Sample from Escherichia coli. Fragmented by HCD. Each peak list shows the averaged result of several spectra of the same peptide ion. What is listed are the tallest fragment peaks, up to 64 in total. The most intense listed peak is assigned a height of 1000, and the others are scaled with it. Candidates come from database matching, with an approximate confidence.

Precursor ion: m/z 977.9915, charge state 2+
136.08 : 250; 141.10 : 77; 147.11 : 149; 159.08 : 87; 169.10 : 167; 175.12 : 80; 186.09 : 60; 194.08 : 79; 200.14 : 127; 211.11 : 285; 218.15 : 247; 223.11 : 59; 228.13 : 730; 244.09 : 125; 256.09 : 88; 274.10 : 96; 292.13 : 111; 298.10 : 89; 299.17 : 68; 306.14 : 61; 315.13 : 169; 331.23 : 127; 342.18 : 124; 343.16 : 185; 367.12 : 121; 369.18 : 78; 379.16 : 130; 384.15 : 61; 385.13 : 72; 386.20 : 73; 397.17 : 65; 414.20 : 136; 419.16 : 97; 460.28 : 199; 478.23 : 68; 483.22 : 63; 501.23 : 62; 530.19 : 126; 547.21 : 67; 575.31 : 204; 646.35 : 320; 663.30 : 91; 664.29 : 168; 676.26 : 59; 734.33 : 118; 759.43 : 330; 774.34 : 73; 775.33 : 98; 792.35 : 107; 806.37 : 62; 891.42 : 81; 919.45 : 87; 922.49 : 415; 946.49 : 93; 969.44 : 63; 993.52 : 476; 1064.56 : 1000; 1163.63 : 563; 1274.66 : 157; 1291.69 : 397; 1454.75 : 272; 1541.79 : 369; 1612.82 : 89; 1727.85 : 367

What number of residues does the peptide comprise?
A total of 18 residues.

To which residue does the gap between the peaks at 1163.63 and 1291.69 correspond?
Taking the difference yields 128.06, in agreement with glutamine (Q), residue mass 128.06.

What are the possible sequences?
VQN(deam)ASYQVAAYLADEIAK (99%)

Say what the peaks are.
136.08 Imm-Y, 147.11 y1, 159.08 int(AS), 200.14 a2, 211.11 b2-NH3, 218.15 y2, 228.13 b2, 244.09 int(QN(deam)), 256.09 int(N(deam)AS-H2O), 274.10 int(N(deam)AS), 292.13 int(YQ), 299.17 int(QVA), 306.14 int(AAY), 315.13 int(QN(deam)A), 331.23 y3, 343.16 b3, 379.16 int(SYQ), 386.20 a4, 397.17 b4-NH3, 414.20 b4, 460.28 y4, 478.23 int(SYQV), 483.22 b5-H2O, 501.23 b5, 575.31 y5, 664.29 b6, 759.43 y7, 774.34 b7-H2O, 775.33 b7-NH3, 792.35 b7, 891.42 b8, 919.45 y17-H2O++, 922.49 y8, 993.52 y9, 1064.56 y10, 1163.63 y11, 1274.66 y12-NH3, 1291.69 y12, 1454.75 y13, 1541.79 y14, 1612.82 y15, 1727.85 y16